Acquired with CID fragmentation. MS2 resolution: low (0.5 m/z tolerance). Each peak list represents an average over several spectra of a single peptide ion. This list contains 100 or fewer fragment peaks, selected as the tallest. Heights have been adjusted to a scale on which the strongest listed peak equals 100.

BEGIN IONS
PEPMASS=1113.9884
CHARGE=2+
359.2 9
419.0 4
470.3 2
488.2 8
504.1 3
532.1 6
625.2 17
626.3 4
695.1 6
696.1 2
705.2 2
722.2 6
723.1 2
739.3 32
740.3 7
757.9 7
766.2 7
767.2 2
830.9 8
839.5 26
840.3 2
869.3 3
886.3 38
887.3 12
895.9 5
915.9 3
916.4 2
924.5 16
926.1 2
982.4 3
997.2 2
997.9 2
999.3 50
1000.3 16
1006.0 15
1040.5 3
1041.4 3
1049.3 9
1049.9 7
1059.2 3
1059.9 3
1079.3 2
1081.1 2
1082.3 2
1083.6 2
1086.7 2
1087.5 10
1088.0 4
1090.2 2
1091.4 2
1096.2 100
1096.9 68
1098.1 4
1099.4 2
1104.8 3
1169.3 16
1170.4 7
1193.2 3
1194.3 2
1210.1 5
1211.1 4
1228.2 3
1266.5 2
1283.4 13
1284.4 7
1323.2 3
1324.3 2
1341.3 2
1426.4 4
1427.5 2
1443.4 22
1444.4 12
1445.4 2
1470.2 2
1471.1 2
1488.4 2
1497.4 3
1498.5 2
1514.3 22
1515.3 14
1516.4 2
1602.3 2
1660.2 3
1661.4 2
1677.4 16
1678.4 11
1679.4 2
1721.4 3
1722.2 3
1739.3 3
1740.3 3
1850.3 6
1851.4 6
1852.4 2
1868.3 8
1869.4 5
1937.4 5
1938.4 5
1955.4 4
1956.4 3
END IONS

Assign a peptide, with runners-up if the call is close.
E[-18.0106]SYGMYAC[+57.0215]NGILFNHESPR
Confidence: 0.99

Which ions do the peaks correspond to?
y3+ (359.2), y4+ (488.2), y5+ (625.2), y6+ (739.3), y7+ (886.3), y8+ (999.3), y10+ (1169.3), y11+ (1283.4), y12+ (1443.4), y13+ (1514.3), y13++ (757.9), y14+ (1677.4), y14++ (839.5), b4+ (419.0), b11+ (1228.2), b12+ (1341.3), b13+ (1488.4), b17+ (1955.4), y7-NH3+ (869.3), y8-NH3+ (982.4), y12-NH3+ (1426.4), y13-NH3+ (1497.4), y16-H2O++ (924.5), y17-H2O++ (1006.0), y18-H2O++ (1049.3), b5-H2O+ (532.1), b6-H2O+ (695.1), b7-H2O+ (766.2), b8-H2O+ (926.1), b12-H2O+ (1323.2), b15-H2O+ (1721.4), precursor-H2O++ (1104.8), y5+ M+1 (626.3), b6-H2O+ M+1 (696.1), y6+ M+1 (740.3), b7-H2O+ M+1 (767.2), y7+ M+1 (887.3), y8+ M+1 (1000.3), y10+ M+1 (1170.4), y11+ M+1 (1284.4), y12-NH3+ M+1 (1427.5), y12+ M+1 (1444.4), y13-NH3+ M+1 (1498.5), y13+ M+1 (1515.3), y14+ M+1 (1678.4), b17+ M+1 (1956.4)

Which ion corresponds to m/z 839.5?
The signal at m/z 839.5 corresponds to y14++, namely the last 14 residues (YACNGILFNHESPR), charge 2+.

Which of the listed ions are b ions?
b4, b11, b12, b13 and b17.

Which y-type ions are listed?
y3, y4, y5, y6, y7, y8, y10, y11, y12, y13 and y14.